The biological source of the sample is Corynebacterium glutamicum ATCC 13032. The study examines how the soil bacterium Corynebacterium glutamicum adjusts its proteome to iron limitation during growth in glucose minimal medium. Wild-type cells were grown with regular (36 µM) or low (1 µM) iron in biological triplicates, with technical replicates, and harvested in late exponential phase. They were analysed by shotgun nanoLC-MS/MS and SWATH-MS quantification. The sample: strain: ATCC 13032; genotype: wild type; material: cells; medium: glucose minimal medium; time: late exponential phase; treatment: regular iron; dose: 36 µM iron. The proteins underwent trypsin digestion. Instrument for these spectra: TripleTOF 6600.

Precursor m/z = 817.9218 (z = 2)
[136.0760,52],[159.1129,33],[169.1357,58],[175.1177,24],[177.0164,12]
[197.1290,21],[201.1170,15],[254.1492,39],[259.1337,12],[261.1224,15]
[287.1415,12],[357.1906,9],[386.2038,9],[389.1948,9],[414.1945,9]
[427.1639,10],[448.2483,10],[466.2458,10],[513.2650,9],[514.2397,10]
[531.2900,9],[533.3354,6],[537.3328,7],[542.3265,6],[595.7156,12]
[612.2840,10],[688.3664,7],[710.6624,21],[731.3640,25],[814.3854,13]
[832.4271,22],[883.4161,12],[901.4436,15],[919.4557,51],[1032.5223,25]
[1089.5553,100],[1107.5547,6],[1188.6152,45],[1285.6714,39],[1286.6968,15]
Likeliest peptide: SVYPVGLSTAEQVER
Estimated confidence: 0.99
Next best: -
Elemental formula: C71H115N19O25; Cleavages seen: 9 of 14; Protein: PEP phosphonomutase and related enzymes (Cgl1060, Q8NRI8); Residues: 183-197; Protein's organism: Corynebacterium glutamicum; Neutral mass: 1633.829 Da; Residues whose order the peaks leave open: S1-Y3, A10-E11, Q12-E14
Annotation:
175.1177 → y(1)
531.2900 → y(4)
731.3640 → y(6)
832.4271 → y(7)
919.4557 → y(8)
1032.5223 → y(9)
1089.5553 → y(10)
1188.6152 → y(11)
1285.6714 → y(12)
386.2038 → y(3)-NH3
901.4436 → y(8)-H2O
159.1129 → a(2)
197.1290 → internal-PV
254.1492 → internal-PVG
261.1224 → internal-YP
136.0760 → Y immonium